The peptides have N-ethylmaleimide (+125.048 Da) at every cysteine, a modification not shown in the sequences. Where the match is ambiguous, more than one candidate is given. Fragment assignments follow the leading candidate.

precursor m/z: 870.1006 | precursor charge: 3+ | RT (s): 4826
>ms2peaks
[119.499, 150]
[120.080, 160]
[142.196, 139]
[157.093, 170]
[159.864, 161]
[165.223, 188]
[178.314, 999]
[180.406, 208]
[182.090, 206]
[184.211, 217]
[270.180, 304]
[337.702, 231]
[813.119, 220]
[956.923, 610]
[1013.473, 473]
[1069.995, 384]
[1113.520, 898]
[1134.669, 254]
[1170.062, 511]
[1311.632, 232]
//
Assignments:
| m/z | ion |
|---|---|
| 956.923 | y17++ |
| 1013.473 | y18++ |
| 1069.995 | y19++ |
| 1113.520 | y20++ |
| 1170.062 | y21++ |
| 270.180 | b3+ |
| 120.080 | F immonium |
Suggested sequence: LGVLSLLDEESRMPSGSDSNFVQK - low, 60%
Observed mass: 2607.280 Da

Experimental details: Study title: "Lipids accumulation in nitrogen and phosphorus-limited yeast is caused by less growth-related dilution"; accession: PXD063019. Organisms in this study: Yarrowia lipolytica and Rhodotorula toruloides. The sample: strain: IFO0880; material: cells; method: label-free data-dependent acquisition, Orbitrap Fusion Lumos. Digestion was done with trypsin. The experiment used HCD for fragmentation.